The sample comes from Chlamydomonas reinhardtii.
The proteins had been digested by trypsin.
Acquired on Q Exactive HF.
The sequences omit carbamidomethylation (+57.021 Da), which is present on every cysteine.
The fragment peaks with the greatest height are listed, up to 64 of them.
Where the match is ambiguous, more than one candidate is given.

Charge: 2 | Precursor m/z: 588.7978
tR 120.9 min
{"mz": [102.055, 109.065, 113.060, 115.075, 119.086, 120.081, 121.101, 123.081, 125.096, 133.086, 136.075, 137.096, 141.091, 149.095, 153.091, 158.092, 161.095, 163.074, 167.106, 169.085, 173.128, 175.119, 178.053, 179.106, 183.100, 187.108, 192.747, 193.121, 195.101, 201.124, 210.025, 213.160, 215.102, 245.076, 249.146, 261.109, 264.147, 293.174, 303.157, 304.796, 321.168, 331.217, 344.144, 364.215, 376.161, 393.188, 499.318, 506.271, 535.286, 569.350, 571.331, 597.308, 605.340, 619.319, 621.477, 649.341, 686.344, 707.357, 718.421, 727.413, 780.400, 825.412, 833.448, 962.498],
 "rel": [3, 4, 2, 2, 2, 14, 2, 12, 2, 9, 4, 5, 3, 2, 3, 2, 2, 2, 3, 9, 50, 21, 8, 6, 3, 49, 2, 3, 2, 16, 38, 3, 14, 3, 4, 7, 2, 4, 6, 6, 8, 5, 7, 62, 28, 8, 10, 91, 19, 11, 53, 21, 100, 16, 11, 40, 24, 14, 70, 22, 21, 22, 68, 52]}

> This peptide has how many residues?
Residues: 9.

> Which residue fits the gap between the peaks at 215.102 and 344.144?
The peaks are 129.042 apart, matching glutamate (E) with residue mass 129.043.

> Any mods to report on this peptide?
Modified: yes (dioxidation on W8).

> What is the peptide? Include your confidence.
DVEDLVLW[Dioxidation]R
Confidence: 0.90

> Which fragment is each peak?
102.055 E immonium | 158.092 y1-17 | 175.119 y1 | 187.108 a2 | 213.160 internal LV | 215.102 b2 | 245.076 internal ED | 344.144 b3 | 376.161 y2-17 | 393.188 y2 | 506.271 y3 | 605.340 y4 | 718.421 y5 | 833.448 y6 | 962.498 y7

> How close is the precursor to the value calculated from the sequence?
Computed m/z 588.7984, giving -1.0 ppm error.

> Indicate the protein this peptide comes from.
Reticulon-like protein (CHLRE_06g308950v5, A0A2K3DRI8), residues 18 to 26.

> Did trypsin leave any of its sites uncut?
Missed cleavages: none.